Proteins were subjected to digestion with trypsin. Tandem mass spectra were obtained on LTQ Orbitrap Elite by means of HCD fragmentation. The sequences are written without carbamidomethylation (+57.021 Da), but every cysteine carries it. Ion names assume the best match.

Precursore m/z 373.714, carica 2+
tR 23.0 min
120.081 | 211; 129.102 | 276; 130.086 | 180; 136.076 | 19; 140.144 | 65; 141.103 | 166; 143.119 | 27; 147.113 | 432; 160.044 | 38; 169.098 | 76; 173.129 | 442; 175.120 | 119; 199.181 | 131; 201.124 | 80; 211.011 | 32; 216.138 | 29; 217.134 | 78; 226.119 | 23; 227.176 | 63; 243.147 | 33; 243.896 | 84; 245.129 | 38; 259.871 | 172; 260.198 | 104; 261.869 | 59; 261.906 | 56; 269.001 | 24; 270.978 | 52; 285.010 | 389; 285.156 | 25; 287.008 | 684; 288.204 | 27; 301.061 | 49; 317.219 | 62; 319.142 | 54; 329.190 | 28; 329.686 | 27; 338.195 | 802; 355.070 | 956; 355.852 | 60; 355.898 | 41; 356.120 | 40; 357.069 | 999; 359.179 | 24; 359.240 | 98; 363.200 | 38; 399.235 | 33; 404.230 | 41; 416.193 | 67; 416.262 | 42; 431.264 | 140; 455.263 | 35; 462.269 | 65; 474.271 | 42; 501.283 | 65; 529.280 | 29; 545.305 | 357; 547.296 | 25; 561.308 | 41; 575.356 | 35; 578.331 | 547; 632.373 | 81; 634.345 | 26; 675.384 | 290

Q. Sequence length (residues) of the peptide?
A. 7 amino acid residues.

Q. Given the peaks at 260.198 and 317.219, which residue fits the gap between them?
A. Subtraction gives 57.021, which matches the residue mass of glycine (G) (57.021).

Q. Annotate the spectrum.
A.
- 147.11: y1
- 260.20: y2
- 317.22: y3
- 431.26: y4
- 216.14: y4++
- 578.33: y5
- 675.38: y6
- 338.20: y6++
- 169.10: b2
- 129.10: y1-H2O
- 130.09: y1-NH3
- 561.31: y5-NH3
- 329.69: y6-NH3++
- 141.10: a2
- 285.16: NGL internal
- 319.14: FNG internal
- 416.19: PFNG internal
- 529.28: PFNGL internal
- 120.08: Imm-F

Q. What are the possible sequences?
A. {"APFNGLK": "secure, 99%"}

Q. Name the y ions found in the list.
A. y1, y2, y3, y4, y5 and y6.

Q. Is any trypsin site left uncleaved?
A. No.